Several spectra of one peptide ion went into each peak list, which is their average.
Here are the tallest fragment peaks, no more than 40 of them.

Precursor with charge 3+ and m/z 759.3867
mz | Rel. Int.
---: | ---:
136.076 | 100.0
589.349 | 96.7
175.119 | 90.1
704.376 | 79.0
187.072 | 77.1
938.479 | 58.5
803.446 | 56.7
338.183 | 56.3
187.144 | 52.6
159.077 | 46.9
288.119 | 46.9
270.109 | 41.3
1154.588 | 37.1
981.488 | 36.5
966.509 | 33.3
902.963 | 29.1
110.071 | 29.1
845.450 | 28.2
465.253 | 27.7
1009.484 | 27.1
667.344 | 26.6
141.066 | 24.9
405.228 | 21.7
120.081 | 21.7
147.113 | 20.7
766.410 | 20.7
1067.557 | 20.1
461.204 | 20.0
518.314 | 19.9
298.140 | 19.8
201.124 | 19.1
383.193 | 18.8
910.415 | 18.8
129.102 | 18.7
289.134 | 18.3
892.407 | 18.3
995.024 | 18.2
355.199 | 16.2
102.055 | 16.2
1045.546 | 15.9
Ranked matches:
1. GETLADTISVISTYVDAIVMR with a sodium ion in place of a proton (+21.982 Da) (unlocalised) (99%)
Protein: Aspartate carbamoyltransferase catalytic subunit (pyrB, P0A786)
Residues: 86-106
Species: Escherichia coli
Peaks accounted for: Imm-E 102.055 | Imm-Y 136.076 | a2 159.077 | y1 175.119 | b2 187.072 | internal IS 201.124 | b3-H2O 270.109 | b3 288.119 | y2-NH3 289.134 | b4-H2O 383.193 | y3 405.228 | y4 518.314 | y5 589.349 | y6 704.376 | y7 803.446 | b9-H2O 892.407 | y16 2+ 902.963 | b9 910.415 | y17 2+ 938.479 | y8 966.509 | a10 981.488 | y18 2+ 995.024 | b10 1009.484 | y19 2+ 1045.546 | y9 1067.557 | y10 1154.588

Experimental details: Organism: Escherichia coli. Fragment ions were generated by HCD.